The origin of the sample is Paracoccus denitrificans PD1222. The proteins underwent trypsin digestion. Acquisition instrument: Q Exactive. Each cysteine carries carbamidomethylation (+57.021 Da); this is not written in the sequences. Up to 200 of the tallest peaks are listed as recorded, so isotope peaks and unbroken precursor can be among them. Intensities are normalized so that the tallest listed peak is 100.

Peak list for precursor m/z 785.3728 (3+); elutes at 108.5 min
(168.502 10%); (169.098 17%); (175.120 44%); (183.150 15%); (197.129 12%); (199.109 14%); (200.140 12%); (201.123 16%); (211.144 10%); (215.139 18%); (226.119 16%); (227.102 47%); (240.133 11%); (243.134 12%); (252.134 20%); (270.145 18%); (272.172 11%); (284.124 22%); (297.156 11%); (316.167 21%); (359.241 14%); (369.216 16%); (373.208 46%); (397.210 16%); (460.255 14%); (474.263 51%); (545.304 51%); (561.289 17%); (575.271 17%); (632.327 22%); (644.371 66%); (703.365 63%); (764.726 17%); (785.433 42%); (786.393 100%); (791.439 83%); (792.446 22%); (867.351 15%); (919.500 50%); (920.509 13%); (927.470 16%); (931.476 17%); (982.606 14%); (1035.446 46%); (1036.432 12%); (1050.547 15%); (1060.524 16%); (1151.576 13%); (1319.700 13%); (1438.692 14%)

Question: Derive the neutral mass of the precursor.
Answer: The value is 2353.097 Da, the product of (m/z − 1.00728) and 3.

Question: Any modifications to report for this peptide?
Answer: Negative.

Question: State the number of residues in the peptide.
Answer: The peptide is 24 residues long.

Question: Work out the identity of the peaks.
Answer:
169.098 PA internal
175.120 y1
226.119 GPA internal
240.133 APA internal
252.134 GPP internal
270.145 PAT internal
359.241 y3
460.255 y8^2+
474.263 y4
545.304 y5
644.371 y6
791.439 y7
792.446 y7 isotope
867.351 b10
919.500 y8
920.509 y8 isotope
927.470 y18^2+
1035.446 b12
1050.547 y9
1151.576 y10
1319.700 y12

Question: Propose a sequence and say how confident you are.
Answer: SGSDGPPPDGPAPATMQFVADLAR
Probability correct: 99%
Other candidates: none

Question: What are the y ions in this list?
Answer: y1, y3, y4, y5, y6, y7, y8, y9, y10, y12 and y18.